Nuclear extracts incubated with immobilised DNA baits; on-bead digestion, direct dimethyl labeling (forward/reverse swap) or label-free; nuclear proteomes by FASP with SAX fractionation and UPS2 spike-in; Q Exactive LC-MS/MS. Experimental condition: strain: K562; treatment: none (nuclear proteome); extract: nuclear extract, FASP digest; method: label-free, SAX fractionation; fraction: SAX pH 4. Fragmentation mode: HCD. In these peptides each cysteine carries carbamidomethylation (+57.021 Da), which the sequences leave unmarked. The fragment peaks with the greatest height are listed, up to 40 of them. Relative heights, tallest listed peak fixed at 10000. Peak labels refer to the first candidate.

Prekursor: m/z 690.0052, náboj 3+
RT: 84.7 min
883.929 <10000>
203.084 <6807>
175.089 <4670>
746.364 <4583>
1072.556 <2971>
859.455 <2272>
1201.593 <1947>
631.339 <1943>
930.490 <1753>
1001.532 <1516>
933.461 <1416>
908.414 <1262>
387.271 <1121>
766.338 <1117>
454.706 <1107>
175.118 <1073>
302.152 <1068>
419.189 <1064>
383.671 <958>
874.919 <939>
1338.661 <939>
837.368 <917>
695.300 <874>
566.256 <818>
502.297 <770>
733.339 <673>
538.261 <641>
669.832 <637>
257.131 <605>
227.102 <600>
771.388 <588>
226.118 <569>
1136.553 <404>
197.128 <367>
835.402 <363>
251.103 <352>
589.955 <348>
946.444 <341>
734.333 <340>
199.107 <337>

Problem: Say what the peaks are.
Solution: {"175.118": "y1 +R", "387.271": "y3 +VL", "502.297": "y4 +D", "631.339": "y5 +E", "746.364": "y6 +D", "859.455": "y7 +I", "930.490": "y8 +A", "1001.532": "y9 +A", "1072.556": "y10 +A", "1201.593": "y11 +E", "1338.661": "y12 +H", "669.832": "y12++", "835.402": "y15++ +ETT", "883.929": "y16++ +P", "933.461": "y17++ +V", "203.084": "b2 +AM", "302.152": "b3 +V", "874.919": "y16-H2O++", "175.089": "a2", "197.128": "internal VP", "199.107": "internal PE-CO", "227.102": "internal PE", "566.256": "internal PETTH", "695.300": "internal PETTHE"}

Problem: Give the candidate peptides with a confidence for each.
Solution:
#1 AMVPETTHEAAAIDEDVLR [firm, 99%]

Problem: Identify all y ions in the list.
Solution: y1, y3, y4, y5, y6, y7, y8, y9, y10, y11, y12, y15, y16 and y17.